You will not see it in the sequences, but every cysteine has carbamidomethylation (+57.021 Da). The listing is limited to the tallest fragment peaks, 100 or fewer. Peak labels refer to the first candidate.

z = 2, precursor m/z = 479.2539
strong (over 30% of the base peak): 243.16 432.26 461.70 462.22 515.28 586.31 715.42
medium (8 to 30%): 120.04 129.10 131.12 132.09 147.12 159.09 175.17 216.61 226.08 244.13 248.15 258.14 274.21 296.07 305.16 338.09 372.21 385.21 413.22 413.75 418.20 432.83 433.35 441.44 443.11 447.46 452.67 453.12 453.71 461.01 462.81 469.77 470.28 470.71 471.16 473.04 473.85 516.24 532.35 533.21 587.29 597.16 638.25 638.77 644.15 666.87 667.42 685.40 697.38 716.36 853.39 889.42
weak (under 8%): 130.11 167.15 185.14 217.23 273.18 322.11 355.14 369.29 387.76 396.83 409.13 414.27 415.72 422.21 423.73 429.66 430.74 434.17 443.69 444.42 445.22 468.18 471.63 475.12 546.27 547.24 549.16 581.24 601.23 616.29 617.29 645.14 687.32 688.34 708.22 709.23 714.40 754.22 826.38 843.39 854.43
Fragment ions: 147.12 y1 +K, 248.15 y2 +T, 305.16 y3 +G, 418.20 y4 +L, 515.28 y5 +P, 258.14 y5^2+, 586.31 y6 +A, 715.42 y7 +E, 843.39 y8 +Q, 243.16 b2 +NQ, 372.21 b3 +E, 443.11 b4 +A, 129.10 y1-H2O, 826.38 y8-NH3, 226.08 b2-NH3, 355.14 b3-NH3, 470.28 prec-H2O^2+, 516.24 y5 M+1, 587.29 y6 M+1, 716.36 y7 M+1
Best hit: NQEAPLGTK, probability 99%
Molecular formula: C40H68N12O15; Intensity explained: 34%; Bonds covered: 8 of 8; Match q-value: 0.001; Protein match: SPATS2-like protein (Spats2l, Q91WJ7); Precursor neutral mass: 956.493 Da

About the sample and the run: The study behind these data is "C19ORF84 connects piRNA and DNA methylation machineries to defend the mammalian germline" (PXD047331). The sample comes from Mus musculus. The study examines how the piRNA pathway directs DNA methylation of young transposons in the male mouse germline, identifying C19ORF84 as a partner of SPOCD1 that links it to the de novo methylation machinery. Immunoprecipitation-mass spectrometry of tagged germline proteins was used to define interactors; this run is an HA-tagged DNMT3L pull-down. Proteins were subjected to digestion with trypsin. Fragmentation: HCD; instrument: Orbitrap Fusion Lumos. Low-resolution MS/MS; allow 0.5 m/z on fragment masses.